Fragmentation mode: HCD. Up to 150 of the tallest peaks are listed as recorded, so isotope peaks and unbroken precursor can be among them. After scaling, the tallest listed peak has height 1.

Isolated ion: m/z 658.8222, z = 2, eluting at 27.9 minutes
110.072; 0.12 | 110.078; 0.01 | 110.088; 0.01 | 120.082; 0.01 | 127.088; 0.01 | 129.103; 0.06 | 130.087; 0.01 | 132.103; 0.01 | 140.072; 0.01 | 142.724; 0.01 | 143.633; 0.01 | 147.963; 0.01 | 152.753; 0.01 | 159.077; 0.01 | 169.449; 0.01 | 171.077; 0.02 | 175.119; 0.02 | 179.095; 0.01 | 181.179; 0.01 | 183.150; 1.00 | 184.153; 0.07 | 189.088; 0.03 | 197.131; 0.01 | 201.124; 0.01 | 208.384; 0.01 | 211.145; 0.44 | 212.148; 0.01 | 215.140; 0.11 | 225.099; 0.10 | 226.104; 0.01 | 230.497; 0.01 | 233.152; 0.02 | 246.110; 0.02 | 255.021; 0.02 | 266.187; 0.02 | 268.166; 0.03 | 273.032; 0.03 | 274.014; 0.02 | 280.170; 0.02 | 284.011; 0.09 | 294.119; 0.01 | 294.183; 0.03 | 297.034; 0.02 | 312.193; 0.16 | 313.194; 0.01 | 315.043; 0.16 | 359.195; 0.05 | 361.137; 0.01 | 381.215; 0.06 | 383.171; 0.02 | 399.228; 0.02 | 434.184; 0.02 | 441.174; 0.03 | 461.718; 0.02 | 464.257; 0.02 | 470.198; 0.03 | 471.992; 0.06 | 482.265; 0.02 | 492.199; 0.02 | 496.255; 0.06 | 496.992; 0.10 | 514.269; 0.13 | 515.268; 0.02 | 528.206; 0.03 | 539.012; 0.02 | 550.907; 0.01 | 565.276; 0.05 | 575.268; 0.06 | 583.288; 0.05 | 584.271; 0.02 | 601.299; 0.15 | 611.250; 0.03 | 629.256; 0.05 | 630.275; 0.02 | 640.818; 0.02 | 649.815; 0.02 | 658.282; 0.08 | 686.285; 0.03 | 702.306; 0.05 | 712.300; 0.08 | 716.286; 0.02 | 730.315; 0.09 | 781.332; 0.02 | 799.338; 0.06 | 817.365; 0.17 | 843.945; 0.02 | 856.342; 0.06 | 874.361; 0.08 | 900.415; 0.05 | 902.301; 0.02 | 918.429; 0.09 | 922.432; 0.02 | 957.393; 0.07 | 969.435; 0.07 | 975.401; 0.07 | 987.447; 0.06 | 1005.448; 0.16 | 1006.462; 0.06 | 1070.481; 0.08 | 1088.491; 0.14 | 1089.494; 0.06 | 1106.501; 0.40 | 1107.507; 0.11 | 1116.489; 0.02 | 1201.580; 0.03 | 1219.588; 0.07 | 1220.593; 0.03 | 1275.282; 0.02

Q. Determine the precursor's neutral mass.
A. That works out to 1315.630 Da: (m/z − 1.00728) × 2.

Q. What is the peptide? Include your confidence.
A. PLTSTSESHSGTL 0.99

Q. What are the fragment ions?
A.
  110.072 imm(H)
  132.103 y_1
  159.077 int(GT)
  171.077 int(TS-H2O)
  183.150 a_2
  184.153 a_2 isotope
  189.088 int(TS)
  211.145 b_2
  212.148 b_2 isotope
  215.140 y_2-H2O
  225.099 int(SH)
  226.104 int(SH) isotope
  233.152 y_2
  246.110 int(SGT)
  294.183 b_3-H2O
  312.193 b_3
  313.194 b_3 isotope
  359.195 y_4-H2O
  381.215 b_4-H2O
  383.171 int(HSGT)
  399.228 b_4
  441.174 int(SESH)
  461.718 b_9-H2O²⁺
  482.265 b_5-H2O
  496.255 y_5-H2O
  514.269 y_5
  515.268 y_5 isotope
  583.288 y_6-H2O
  584.271 b_12-H2O²⁺
  601.299 y_6
  649.815 precursor-H2O²⁺
  817.365 y_8
  900.415 y_9-H2O
  918.429 y_9
  922.432 b_9-H2O
  987.447 y_10-H2O
  1005.448 y_10
  1088.491 y_11-H2O
  1089.494 y_11-H2O isotope
  1106.501 y_11
  1107.507 y_11 isotope
  1201.580 y_12-H2O
  1219.588 y_12
  1220.593 y_12 isotope

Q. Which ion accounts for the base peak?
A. The ion at m/z 183.150 is a_2, corresponding to the first 2 residues (PL), charge 1+, minus CO.